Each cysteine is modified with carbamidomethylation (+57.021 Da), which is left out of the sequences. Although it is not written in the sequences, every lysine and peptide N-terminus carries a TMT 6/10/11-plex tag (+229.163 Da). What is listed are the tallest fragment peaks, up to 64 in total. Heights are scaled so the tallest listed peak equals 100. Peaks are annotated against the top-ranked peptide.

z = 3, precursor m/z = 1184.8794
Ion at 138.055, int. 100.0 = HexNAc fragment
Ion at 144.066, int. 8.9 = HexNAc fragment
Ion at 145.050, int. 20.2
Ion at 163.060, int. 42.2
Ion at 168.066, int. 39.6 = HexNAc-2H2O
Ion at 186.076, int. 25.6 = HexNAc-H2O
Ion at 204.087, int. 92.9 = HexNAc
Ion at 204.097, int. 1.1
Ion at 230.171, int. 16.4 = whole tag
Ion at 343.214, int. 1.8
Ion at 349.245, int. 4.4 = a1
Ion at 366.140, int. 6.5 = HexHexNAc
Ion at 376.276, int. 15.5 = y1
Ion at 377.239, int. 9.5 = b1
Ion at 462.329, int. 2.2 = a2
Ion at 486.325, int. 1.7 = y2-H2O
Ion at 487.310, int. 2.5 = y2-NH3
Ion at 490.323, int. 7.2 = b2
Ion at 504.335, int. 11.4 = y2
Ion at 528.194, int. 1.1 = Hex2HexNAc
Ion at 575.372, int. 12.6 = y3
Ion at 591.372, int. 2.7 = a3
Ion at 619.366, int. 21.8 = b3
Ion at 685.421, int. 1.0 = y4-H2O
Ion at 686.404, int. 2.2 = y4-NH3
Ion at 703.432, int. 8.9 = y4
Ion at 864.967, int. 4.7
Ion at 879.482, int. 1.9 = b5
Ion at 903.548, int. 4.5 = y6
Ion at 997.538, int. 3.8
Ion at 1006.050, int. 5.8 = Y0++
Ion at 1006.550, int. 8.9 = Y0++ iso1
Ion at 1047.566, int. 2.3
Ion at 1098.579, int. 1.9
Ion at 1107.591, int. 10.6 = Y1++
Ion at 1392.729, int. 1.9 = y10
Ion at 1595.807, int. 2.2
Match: FLEPYN[+1540.5285]DSIQAQK picked at isotope +1
Confidence: 0.90
Close rivals: n/a
Mods: an N-glycan of composition HexNAc2Hex7 on N6
Elemental formula: C144[13C]8H241N21[15N]2O72
Calculated monoisotopic mass: 3550.6113 Da
Intensity explained: 84%
From protein: Sodium/potassium-transporting ATPase subunit beta-2 (Atp1b2, P14231)
Residues whose order the peaks leave open: P4-Y5, N6-D7, S8-I9

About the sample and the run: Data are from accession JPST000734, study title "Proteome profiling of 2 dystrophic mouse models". Organism: Mus musculus. Sample conditions: strain: C57BL/6 background; material: tibialis anterior muscle; health: mixed: healthy and Duchenne muscular dystrophy models; multiplexed genotypes: wild type, mdx, mdx52 (3 mice each); fraction: IEF fraction 42. Enzyme: trypsin. The peptide ions were fragmented by HCD; the mass spectrometer was Q Exactive.